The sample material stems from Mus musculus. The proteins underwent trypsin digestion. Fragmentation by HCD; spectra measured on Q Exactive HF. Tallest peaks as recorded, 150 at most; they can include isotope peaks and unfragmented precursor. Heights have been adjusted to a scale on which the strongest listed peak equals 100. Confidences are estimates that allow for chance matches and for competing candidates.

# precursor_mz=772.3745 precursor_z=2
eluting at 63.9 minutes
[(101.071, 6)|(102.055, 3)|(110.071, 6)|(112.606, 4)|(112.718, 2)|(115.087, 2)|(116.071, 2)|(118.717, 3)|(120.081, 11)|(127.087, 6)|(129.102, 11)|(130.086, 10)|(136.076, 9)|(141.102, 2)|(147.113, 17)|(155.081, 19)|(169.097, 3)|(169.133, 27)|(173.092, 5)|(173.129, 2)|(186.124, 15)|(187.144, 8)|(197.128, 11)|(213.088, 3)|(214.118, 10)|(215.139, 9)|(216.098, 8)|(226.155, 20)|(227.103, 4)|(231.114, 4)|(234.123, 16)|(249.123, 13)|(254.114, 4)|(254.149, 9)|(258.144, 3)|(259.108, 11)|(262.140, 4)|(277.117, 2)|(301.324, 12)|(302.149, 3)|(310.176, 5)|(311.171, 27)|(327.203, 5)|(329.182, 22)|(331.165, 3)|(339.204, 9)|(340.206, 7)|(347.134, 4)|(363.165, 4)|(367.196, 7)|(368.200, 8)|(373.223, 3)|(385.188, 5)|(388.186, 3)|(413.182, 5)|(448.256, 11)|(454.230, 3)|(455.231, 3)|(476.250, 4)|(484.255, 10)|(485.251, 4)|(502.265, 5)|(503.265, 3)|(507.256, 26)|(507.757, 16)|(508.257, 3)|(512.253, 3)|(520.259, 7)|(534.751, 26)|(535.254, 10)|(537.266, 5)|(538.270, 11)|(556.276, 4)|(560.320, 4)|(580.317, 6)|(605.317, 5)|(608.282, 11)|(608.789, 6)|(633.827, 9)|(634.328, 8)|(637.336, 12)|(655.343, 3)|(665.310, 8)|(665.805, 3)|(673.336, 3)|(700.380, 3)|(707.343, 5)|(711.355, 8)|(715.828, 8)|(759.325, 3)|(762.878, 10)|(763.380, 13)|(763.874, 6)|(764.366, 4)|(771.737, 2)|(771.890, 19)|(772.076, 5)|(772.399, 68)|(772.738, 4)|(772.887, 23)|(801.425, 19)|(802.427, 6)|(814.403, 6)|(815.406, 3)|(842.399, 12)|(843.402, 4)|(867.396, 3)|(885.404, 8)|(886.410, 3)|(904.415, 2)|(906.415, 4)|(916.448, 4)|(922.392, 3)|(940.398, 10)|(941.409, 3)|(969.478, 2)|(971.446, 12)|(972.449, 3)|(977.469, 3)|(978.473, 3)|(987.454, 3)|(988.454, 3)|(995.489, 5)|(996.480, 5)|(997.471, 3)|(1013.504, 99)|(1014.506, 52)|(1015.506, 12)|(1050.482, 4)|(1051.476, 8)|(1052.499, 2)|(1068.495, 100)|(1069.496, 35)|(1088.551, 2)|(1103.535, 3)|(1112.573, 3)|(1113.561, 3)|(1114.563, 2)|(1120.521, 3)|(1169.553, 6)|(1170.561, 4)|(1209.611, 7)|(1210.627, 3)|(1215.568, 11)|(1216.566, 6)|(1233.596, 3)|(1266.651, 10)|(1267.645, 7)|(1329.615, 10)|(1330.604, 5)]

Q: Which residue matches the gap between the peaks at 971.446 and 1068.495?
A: Gap: 97.049 | Match: proline (P) | Residue mass: 97.053

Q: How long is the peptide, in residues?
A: The peptide has 12 residues.

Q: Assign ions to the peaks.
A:
147.11 y1 +K
310.18 y2 +Y
580.32 y4 +NR
711.36 y5 +M
842.40 y6 +M
971.45 y7 +E
1068.50 y8 +P
534.75 y8 2+
1215.57 y9 +F
608.28 y9 2+
1329.62 y10 +N
665.31 y10 2+
715.83 y11 2+ +T
215.14 b2 +LT
329.18 b3 +N
476.25 b4 +F
129.10 y1-H2O
130.09 y1-NH3
1050.48 y8-H2O
1051.48 y8-NH3
197.13 b2-H2O
311.17 b3-H2O
556.28 b5-NH3
187.14 a2
448.26 a4
763.38 prec-H2O 2+
363.17 int TNF
759.33 int PEMMNR
102.06 immonium E
120.08 immonium F
136.08 immonium Y
535.25 y8 2+ isotope
608.79 y9 2+ isotope
665.81 y10 2+ isotope
843.40 y6 isotope
972.45 y7 isotope
1069.50 y8 isotope
1216.57 y9 isotope

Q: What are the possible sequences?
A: LTNFPEMMNRYK
Certainty: 0.99

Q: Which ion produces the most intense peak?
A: The peak at m/z 1068.495 is y8: the last 8 residues (PEMMNRYK), charge 1+.

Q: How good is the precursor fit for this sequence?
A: The calculated value is m/z 772.3734, and the resulting error is +1.4 ppm.

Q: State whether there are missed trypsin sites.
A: 1, located after R10.